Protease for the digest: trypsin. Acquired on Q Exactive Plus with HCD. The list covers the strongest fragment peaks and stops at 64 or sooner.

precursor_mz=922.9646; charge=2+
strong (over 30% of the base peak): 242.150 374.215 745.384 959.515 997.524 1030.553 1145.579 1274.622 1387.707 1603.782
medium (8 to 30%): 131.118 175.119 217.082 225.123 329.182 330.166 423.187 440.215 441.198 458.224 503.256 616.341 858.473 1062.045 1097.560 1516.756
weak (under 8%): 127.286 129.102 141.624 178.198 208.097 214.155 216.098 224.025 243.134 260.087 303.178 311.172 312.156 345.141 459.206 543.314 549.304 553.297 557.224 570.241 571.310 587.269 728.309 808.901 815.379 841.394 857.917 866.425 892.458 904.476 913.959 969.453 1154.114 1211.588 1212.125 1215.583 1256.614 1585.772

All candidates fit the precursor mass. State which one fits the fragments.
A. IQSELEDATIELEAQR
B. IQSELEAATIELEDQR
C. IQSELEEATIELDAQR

Candidate A, IQSELEDATIELEAQR. b and y ions matched in the spectrum: 20 for A, 12 for B and 13 for C.

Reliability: 0.99
Peak annotations: 175.119 y1, 214.155 a2, 216.098 int. QS, 217.082 int. SE, 225.123 b2-NH3, 242.150 b2, 243.134 int. EL, 303.178 y2, 311.172 b3-H2O, 312.156 b3-NH3, 329.182 b3, 330.166 int. SEL, 345.141 int. QSE, 374.215 y3, 440.215 b4-H2O, 441.198 b4-NH3, 458.224 b4, 459.206 int. SELE, 503.256 y4, 543.314 a5, 553.297 b5-H2O, 571.310 b5, 616.341 y5, 745.384 y6, 815.379 b7, 857.917 y15-NH3^2+, 858.473 y7, 866.425 y15^2+, 913.959 parent-H2O^2+, 959.515 y8, 969.453 b9-H2O, 1030.553 y9, 1145.579 y10, 1211.588 b11-H2O, 1256.614 y11-H2O, 1274.622 y11, 1387.707 y12, 1516.756 y13, 1585.772 y14-H2O, 1603.782 y14